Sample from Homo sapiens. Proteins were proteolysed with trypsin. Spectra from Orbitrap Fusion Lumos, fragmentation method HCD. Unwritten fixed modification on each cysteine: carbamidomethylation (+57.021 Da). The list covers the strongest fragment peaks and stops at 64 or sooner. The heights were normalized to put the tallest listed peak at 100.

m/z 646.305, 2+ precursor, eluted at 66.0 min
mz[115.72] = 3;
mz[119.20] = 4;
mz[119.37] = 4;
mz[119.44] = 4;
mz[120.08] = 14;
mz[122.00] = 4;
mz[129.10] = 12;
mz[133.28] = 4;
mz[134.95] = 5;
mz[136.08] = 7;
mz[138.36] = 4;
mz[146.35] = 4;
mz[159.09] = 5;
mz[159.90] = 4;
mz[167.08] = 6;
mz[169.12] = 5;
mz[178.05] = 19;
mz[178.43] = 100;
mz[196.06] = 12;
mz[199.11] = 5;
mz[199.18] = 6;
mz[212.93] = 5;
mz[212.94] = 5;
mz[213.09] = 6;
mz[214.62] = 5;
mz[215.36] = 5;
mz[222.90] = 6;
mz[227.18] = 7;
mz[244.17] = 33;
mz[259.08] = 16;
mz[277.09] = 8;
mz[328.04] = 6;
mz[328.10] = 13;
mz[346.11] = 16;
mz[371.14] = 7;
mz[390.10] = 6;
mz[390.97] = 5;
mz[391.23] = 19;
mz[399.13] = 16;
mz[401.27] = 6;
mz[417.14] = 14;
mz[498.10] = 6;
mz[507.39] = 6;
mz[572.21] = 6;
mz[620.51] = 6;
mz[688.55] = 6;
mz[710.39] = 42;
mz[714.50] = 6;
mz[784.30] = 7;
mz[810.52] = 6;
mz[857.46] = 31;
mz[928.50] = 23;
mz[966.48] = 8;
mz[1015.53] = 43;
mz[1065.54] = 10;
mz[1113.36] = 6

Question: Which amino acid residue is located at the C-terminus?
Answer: Lysine (K).

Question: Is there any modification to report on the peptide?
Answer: Yep: oxidation on M2.

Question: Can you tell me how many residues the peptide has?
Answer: 11 residues in total.

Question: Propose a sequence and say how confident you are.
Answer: EM(ox)SAFGYVFPK, almost certain

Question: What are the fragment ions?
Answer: y_9+ (1015.53), y_6+ (710.39), y_2+ (244.17), y_7+ (857.46), y_8+ (928.50), y_3+ (391.23), b_2-H2O+ (259.08), b_3-H2O+ (346.11), Imm-F (120.08), b_4-H2O+ (417.14), y_1-H2O+ (129.10), b_2+ (277.09), b_7-H2O+ (784.30), Imm-Y (136.08), b_2-CH4SO+ (213.09)

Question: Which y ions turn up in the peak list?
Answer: y2, y3, y6, y7, y8 and y9.

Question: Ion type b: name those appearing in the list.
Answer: b2.